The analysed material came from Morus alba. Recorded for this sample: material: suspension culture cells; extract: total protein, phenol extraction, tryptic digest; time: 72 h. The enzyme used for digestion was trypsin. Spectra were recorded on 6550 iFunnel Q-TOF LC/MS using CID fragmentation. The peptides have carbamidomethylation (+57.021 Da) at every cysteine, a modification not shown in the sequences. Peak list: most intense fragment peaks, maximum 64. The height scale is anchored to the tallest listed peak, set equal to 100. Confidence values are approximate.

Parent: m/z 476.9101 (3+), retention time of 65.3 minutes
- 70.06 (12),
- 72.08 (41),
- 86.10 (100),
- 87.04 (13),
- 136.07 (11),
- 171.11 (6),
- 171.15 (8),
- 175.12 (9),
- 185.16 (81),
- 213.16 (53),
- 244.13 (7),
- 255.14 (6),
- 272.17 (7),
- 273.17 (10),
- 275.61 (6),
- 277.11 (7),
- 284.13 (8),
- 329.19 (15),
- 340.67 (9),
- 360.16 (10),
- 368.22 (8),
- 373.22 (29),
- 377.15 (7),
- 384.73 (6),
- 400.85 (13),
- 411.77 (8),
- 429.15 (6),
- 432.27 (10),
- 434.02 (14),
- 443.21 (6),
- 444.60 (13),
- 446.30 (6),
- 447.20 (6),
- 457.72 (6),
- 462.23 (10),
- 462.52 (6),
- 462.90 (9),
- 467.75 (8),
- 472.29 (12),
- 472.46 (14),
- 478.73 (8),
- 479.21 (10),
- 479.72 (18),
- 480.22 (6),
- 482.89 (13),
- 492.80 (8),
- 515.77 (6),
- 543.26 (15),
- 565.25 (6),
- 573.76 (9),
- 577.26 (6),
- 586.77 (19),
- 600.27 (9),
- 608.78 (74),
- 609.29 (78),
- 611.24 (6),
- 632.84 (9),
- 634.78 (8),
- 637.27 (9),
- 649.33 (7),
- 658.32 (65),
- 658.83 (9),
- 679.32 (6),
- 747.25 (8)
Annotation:
- immonium P, 70.06
- immonium V, 72.08
- immonium L/I, 86.10
- y1, 175.12
- a2, 185.16
- b2, 213.16
- y2-NH3, 255.14
- y2, 272.17
- y6^2, 340.67
- VME internal, 360.16
- y3, 373.22
- y4, 472.29
- y9^2, 543.26
- y10-NH3^2, 600.27
- y10^2, 608.78
- y5, 609.29
- y11^2, 658.32
Top hit: IVMELYADVTPR, carrying a sodium ion in place of a proton (+21.982 Da) at an undetermined site
Est. probability: 90%
Lower-ranked matches: n/a
Measured neutral mass: 1427.708 Da